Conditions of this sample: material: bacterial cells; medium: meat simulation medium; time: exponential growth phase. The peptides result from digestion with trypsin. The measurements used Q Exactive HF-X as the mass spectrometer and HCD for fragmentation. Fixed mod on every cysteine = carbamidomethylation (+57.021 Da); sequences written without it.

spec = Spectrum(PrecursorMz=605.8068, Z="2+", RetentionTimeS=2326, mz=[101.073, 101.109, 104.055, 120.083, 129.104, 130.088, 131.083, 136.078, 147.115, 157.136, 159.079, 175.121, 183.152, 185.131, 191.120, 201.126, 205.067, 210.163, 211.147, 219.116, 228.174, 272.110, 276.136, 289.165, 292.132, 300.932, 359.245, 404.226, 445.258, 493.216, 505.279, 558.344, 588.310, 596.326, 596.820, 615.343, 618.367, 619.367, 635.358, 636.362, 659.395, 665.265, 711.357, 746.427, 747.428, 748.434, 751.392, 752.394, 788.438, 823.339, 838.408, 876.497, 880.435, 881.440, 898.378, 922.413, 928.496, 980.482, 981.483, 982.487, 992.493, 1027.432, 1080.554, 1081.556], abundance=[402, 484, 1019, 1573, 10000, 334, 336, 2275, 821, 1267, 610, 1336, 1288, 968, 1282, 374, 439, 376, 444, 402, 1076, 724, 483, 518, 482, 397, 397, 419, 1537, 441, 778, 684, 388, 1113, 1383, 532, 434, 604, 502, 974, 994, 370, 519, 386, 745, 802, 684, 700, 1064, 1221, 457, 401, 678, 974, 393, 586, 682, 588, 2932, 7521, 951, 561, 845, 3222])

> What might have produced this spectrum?
1. AFGM[Oxidation]ETIGVNR, confident, 99%

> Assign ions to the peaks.
y(1) at 175.12; y(2) at 289.17; y(4) at 445.26; y(5) at 558.34; y(6) at 659.40; y(7) at 788.44; y(9) at 992.49; b(2) at 219.12; b(3) at 276.14; y(9)-CH4SO at 928.50; a(2) at 191.12; immonium M at 104.06; immonium F at 120.08

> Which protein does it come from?
Phosphoglycerate dehydrogenase (MX635_01405, A0AAW8R9P7, Carnobacterium divergens), residues 158 to 168; the same sequence is also encoded elsewhere (other genes: 1).

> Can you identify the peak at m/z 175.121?
The signal at m/z 175.121 is annotated y(1): the last residue (R), charge 1+.

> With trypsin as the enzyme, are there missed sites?
No missed cleavages.